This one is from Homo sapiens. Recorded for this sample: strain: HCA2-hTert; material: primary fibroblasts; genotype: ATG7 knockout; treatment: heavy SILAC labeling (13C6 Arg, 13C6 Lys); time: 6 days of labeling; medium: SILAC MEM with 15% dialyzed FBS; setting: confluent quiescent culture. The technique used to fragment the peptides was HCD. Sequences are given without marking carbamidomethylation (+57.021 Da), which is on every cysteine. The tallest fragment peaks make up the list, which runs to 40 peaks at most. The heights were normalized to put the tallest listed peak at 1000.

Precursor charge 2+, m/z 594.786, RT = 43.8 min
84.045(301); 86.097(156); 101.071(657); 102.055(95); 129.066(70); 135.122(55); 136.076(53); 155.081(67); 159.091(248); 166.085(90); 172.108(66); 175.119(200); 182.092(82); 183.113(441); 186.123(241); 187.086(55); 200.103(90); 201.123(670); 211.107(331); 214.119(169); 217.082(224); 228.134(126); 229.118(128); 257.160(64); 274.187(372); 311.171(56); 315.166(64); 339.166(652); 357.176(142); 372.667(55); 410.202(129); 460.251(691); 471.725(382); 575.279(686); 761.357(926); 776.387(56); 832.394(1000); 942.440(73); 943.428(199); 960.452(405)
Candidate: EVQAWDGEVR [0.99]
Elemental formula: C51H77N15O18
Cleavages seen: 7 of 9
From protein: Ubiquitin carboxyl-terminal hydrolase 5 (USP5, P45974)
Neutral mass: 1187.557 Da
Order taken from the database: E1-V2, G7-E8
Annotated peaks: 84.045: immonium E-H2O, 101.071: immonium Q, 102.055: a1, 159.091: immonium W, 172.108: internal-QA-CO, 175.119: y1, 200.103: internal-QA, 201.123: a2, 211.107: b2-H2O, 228.134: internal-VQ, 229.118: b2, 257.160: y2-NH3, 274.187: y2, 339.166: b3-H2O, 357.176: b3, 372.667: y6-NH3++, 410.202: b4-H2O, 460.251: y4, 471.725: y8-H2O++, 575.279: y5, 761.357: y6, 832.394: y7, 942.440: y8-H2O, 943.428: y8-NH3, 960.452: y8